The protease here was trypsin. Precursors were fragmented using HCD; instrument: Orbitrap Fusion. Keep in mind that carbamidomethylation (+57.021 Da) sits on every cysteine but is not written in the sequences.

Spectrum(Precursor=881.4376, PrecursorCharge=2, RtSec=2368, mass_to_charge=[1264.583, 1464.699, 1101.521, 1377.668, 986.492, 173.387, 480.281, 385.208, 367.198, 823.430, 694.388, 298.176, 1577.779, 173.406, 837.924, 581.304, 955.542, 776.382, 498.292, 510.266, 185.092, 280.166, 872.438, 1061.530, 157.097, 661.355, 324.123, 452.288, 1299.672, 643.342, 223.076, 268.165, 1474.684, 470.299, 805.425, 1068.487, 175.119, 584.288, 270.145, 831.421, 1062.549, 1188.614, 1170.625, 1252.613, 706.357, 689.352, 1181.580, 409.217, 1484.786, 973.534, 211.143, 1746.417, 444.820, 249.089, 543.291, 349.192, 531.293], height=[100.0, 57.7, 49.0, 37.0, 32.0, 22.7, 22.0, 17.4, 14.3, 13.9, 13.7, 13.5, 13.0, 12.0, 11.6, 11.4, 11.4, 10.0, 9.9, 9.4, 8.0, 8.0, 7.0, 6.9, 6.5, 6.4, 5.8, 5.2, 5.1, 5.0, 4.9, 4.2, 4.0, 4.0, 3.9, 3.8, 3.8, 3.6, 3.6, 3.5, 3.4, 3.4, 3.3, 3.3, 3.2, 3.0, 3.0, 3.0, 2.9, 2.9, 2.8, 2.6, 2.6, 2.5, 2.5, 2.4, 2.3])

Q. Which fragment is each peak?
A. 157.097 -> a2; 175.119 -> y1; 185.092 -> b2; 211.143 -> int(PL); 280.166 -> b3-H2O; 298.176 -> b3; 367.198 -> b4-H2O; 385.208 -> b4; 409.217 -> y3; 470.299 -> a5; 480.281 -> b5-H2O; 498.292 -> b5; 510.266 -> y4; 581.304 -> y5; 643.342 -> b6-H2O; 661.355 -> b6; 689.352 -> int(PLSLYD); 694.388 -> y6; 776.382 -> b7; 805.425 -> y7-H2O; 823.430 -> y7; 837.924 -> y14 2+; 872.438 -> p-H2O 2+; 986.492 -> y8; 1068.487 -> b9; 1101.521 -> y9; 1181.580 -> b10; 1252.613 -> b11; 1264.583 -> y10; 1377.668 -> y11; 1464.699 -> y12; 1577.779 -> y13

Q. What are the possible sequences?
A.
- SPLSLYDYELATYAR: 0.99

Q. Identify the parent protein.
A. Argininosuccinate synthase (argG, A0A0D8FSV4), residues 351 to 365.

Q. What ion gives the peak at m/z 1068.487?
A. You are looking at b9 at m/z 1068.487, which corresponds to the first 9 residues (SPLSLYDYE), charge 1+.

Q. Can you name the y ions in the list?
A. y1, y3, y4, y5, y6, y7, y8, y9, y10, y11, y12, y13 and y14.